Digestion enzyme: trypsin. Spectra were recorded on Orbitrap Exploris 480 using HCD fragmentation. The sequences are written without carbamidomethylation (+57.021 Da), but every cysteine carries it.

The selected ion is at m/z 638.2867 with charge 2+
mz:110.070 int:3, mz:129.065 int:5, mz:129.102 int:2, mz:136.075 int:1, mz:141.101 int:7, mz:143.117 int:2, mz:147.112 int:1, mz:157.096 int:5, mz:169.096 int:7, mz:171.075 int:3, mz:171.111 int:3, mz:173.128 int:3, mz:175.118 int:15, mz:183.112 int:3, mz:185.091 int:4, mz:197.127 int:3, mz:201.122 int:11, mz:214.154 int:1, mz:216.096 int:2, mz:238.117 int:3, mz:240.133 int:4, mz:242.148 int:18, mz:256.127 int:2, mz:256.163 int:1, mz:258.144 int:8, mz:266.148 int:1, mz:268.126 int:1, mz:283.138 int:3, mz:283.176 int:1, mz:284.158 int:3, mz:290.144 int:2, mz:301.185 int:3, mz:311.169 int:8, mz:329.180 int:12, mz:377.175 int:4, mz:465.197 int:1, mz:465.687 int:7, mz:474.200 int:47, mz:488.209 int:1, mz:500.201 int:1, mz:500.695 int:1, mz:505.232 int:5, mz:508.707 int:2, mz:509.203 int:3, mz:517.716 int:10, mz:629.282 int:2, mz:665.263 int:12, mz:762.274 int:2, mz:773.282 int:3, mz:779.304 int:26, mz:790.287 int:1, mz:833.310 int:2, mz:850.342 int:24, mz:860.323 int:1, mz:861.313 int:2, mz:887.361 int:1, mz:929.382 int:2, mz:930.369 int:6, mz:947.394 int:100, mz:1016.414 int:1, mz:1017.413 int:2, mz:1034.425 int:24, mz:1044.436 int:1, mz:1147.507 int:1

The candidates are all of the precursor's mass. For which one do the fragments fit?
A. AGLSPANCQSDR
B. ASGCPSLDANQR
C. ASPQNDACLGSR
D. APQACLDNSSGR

AGLSPANCQSDR, labeled A.

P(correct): 0.99
Assignments:
| m/z | ion |
|---|---|
| 175.118 | y1 +R |
| 290.144 | y2 +D |
| 377.175 | y3 +S |
| 505.232 | y4 +Q |
| 665.263 | y5 +C |
| 779.304 | y6 +N |
| 850.342 | y7 +A |
| 947.394 | y8 +P |
| 474.200 | y8^2 |
| 1034.425 | y9 +S |
| 517.716 | y9^2 |
| 1147.507 | y10 +L |
| 129.065 | b2 +AG |
| 242.148 | b3 +L |
| 329.180 | b4 +S |
| 488.209 | y4-NH3 |
| 762.274 | y6-NH3 |
| 833.310 | y7-NH3 |
| 929.382 | y8-H2O |
| 930.369 | y8-NH3 |
| 465.197 | y8-H2O^2 |
| 465.687 | y8-NH3^2 |
| 1016.414 | y9-H2O |
| 508.707 | y9-H2O^2 |
| 509.203 | y9-NH3^2 |
| 311.169 | b4-H2O |
| 214.154 | a3 |
| 301.185 | a4 |
| 629.282 | precursor-H2O^2 |
| 141.101 | internal PA-CO |
| 143.117 | internal GL-CO |
| 157.096 | internal SP-CO |
| 169.096 | internal PA |
| 171.111 | internal GL |
| 173.128 | internal LS-CO |
| 183.112 | internal LS-H2O |
| 185.091 | internal SP |
| 201.122 | internal LS |
| 216.096 | internal QS |
| 238.117 | internal SPA-H2O |
| 240.133 | internal GLS-H2O |
| 256.127 | internal SPA |
| 258.144 | internal GLS |
| 283.138 | internal PAN |